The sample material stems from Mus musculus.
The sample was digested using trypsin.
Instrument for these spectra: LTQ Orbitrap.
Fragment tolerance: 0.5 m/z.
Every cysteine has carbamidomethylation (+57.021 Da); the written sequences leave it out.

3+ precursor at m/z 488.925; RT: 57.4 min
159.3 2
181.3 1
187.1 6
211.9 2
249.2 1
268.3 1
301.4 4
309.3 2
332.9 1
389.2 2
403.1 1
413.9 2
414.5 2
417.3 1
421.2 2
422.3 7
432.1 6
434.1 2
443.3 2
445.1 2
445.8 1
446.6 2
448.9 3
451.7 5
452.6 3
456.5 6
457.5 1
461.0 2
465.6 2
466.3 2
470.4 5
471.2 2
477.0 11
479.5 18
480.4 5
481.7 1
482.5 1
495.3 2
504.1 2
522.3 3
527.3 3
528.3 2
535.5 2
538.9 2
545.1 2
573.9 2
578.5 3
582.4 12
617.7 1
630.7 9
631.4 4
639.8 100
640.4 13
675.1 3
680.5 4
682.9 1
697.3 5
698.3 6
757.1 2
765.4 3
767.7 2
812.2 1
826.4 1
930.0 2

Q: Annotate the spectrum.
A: y2 +QR(+6) = 309.3, y3 +L = 422.3, y4 +L = 535.5, y5 +Y = 698.3, y6++ +Q = 413.9, y9++ +SIH = 582.4, y10++ +D = 639.8, b2 +DA = 187.1, b9++ = 522.3, y10-H2O++ = 630.7

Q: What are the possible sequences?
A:
1) DADSIHQYLLQR(+6) (confidence 99%)